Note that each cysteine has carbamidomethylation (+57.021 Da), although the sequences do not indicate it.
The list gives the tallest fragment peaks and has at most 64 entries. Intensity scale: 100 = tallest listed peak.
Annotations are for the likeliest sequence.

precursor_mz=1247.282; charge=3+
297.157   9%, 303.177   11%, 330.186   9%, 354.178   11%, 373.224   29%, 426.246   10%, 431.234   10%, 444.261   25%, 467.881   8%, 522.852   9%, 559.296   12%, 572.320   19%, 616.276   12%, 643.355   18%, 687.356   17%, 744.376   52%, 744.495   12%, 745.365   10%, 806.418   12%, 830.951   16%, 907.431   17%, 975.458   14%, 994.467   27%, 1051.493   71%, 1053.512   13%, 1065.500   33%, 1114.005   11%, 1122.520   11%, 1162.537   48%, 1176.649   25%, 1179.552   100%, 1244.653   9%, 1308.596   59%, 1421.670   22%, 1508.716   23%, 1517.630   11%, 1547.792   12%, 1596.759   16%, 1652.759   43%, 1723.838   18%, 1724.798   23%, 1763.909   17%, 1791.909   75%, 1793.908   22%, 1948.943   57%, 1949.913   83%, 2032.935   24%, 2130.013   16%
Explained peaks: {"297.16": "internal-PGAA", "303.18": "y(2)+", "354.18": "internal-PGAAG", "373.22": "b(3)+", "426.25": "b(4)-H2O+", "431.23": "y(3)+", "444.26": "b(4)+", "559.30": "y(4)+", "572.32": "b(5)+", "643.36": "b(6)+", "687.36": "y(6)+", "744.38": "y(7)+", "806.42": "b(7)+", "830.95": "b(16)++", "907.43": "y(8)+", "994.47": "y(9)+", "1051.49": "y(10)+", "1122.52": "y(11)+", "1162.54": "y(12)-NH3+", "1176.65": "b(10)+", "1179.55": "y(12)+", "1308.60": "y(13)+", "1421.67": "y(14)+", "1508.72": "y(15)+", "1652.76": "y(17)+", "1791.91": "b(17)+", "1948.94": "y(21)+"}
Peptide call: FPKAQAYLTRPSASAAMPGAAGSSLEGAGSYGGAQQQR
Certainty: 99%
Modifications: none
Molecular formula: C160H251N49O53S
Share of listed intensity explained: 68%
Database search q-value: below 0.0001
Species: Leishmania tarentolae

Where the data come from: Species listed for the study: Leishmania tarentolae and Trypanosoma cruzi cruzi. Proteins were subjected to digestion with trypsin. The peptide ions were fragmented by HCD; the mass spectrometer was Q Exactive.